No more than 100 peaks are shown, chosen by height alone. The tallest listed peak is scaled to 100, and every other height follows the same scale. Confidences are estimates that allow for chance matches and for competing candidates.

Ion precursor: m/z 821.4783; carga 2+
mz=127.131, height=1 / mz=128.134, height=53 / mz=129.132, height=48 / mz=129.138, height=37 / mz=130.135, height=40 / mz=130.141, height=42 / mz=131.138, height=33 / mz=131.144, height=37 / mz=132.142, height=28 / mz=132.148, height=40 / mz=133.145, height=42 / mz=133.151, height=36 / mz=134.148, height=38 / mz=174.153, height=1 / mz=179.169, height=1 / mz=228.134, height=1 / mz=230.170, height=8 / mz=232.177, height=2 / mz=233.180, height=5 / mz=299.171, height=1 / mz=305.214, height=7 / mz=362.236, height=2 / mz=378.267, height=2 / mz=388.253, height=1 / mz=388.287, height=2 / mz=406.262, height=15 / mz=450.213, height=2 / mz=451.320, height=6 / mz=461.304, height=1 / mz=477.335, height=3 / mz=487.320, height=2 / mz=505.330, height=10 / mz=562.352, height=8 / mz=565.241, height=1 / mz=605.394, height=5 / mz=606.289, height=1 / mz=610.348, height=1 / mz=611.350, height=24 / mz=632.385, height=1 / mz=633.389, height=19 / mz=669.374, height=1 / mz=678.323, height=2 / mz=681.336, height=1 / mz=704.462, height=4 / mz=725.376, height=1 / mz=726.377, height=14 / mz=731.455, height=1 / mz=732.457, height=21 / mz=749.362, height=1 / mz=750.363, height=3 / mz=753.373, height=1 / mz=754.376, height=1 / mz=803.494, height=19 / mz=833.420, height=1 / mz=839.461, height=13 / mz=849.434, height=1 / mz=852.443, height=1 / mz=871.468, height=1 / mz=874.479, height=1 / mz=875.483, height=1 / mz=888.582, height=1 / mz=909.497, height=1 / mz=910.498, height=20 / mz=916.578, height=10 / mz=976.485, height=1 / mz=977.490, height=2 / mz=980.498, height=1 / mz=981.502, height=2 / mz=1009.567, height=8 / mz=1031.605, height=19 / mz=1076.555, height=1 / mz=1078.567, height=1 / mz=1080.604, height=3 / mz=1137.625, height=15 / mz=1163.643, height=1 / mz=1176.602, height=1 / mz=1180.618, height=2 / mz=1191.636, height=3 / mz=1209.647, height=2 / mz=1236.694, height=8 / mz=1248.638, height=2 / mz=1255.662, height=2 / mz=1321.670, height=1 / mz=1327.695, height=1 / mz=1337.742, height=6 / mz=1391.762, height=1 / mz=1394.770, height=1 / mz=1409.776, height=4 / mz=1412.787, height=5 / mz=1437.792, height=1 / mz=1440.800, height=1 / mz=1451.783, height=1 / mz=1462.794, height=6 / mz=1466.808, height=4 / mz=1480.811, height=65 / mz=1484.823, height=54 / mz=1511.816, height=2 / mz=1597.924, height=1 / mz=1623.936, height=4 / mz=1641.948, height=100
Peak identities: y1 +K[TMTpro] 451.320; y2 +C[Carbamidomethyl] 611.350; y3 +D 726.377; y4 +L 839.461; y5 +A 910.498; y6 +V 1009.567; y7 +A 1080.604; y8 +G 1137.625; y9 +V 1236.694; b1 +[TMTpro]-T 406.262; b2 +V 505.330; b3 +G 562.352; b4 +A 633.389; b5 +V 732.457; b6 +A 803.494; b7 +L 916.578; b8 +D 1031.605; b9 +C[Carbamidomethyl] 1191.636; b2-H2O 487.320; a1 378.267; a2 477.335; a4 605.394; a5 704.462; a7 888.582; a9 1163.643; precursor 1641.948; int(VGA) 228.134; int(GAVA) 299.171; whole tag 305.214; tag reporter 127.131; tag reporter 128.134; tag reporter 129.132; tag reporter 129.138; tag reporter 130.135; tag reporter 130.141; tag reporter 131.138; tag reporter 131.144; tag reporter 132.142; tag reporter 132.148; tag reporter 133.145; tag reporter 133.151; tag reporter 134.148
Putative peptide: [TMTpro]-TVGAVALDC[Carbamidomethyl]K[TMTpro] 99%
Mods: a TMTpro tag on the N-terminus, carbamidomethylation on C9 and a TMTpro tag on K10
Elemental formula: C59[13C]14H126N14[15N]4O21S
Precursor mass error: +0.2 ppm
Matched intensity: 79%
Protein match: Isoaspartyl peptidase/L-asparaginase (Asrgl1, Q8VI04)
Protein positions: 191-200
Precursor neutral mass: 1640.942 Da

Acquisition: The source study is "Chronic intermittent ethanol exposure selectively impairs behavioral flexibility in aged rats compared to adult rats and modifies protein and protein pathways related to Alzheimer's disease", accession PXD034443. Source species: Rattus norvegicus. Recorded for this sample: material: hippocampus; time: aged (70 weeks old at start); tmt mix: ethanol gavage and water gavage rats; fraction: 6. Protein cleavage by trypsin. The spectra were recorded on Q Exactive HF.